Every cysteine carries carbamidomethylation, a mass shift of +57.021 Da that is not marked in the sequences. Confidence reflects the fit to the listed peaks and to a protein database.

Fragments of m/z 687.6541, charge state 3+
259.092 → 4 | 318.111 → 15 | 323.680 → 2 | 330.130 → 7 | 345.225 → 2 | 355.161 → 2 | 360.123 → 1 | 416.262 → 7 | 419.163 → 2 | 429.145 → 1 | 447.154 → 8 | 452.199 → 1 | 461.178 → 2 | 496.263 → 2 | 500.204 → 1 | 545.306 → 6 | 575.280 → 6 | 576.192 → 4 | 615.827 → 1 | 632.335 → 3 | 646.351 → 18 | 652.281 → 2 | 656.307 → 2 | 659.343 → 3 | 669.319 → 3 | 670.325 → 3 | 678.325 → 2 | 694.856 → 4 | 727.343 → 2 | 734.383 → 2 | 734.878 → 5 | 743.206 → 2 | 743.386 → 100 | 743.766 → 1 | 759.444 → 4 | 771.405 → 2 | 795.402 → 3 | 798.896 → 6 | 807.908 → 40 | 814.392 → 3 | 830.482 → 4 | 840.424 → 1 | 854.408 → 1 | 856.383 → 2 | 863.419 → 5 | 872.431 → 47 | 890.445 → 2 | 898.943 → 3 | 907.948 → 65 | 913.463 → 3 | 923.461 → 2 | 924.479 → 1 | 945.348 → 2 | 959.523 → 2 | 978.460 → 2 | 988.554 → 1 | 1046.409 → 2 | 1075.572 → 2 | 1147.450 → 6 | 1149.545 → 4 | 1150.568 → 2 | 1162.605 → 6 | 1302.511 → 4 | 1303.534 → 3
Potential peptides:
- DMAEEPASRDEAITEAVAR (confidence 0.99)
Mods: none; Calculated mass: 2059.9480 Da; Mass error: -3.7 ppm; Backbone bonds with an ion: 14 of 18; Protein: Deoxyguanosinetriphosphate triphosphohydrolase (MXAN_5163, Q1D207); Position in protein: 418-436; Protein's organism: Myxococcus xanthus; Order taken from the database: D1-M2, R9-D10, V17-R19
Fragment annotation:
* 743.386 = y14(2+)
* 907.948 = y17(2+)
* 872.431 = y16(2+)
* 807.908 = y15(2+)
* 646.351 = y6
* 318.111 = b3
* 447.154 = b4
* 416.262 = y4
* 330.130 = int(AEE)
* 545.306 = y5
* 798.896 = y15-H2O(2+)
* 734.878 = y14-NH3(2+)
* 863.419 = y16-H2O(2+)
* 759.444 = y7
* 1302.511 = b12
* 830.482 = y8
* 259.092 = int(EE)
* 694.856 = y13(2+)
* 576.192 = b5
* 898.943 = y17-H2O(2+)
* 659.343 = y12(2+)
* 734.383 = y14-H2O(2+)
* 345.225 = y3
* 419.163 = a4
* 959.523 = y9
* 323.680 = y6(2+)
* 615.827 = y11(2+)
* 429.145 = b4-H2O
Likely also present: ADKVAEAEVPEQYGDVVSR, charge 3, m/z 688.01; its peaks: y6 632.335, y7 795.402, b8 814.392, b9 913.463, y8 923.461

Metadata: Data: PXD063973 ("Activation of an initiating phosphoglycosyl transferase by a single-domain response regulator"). This sample is of Myxococcus xanthus DK 1622 origin. Sample conditions: strain: DK1622 background; material: cells. Enzyme used for proteolysis: trypsin. The instrument in this experiment was Orbitrap Exploris 480; ions were fragmented by HCD.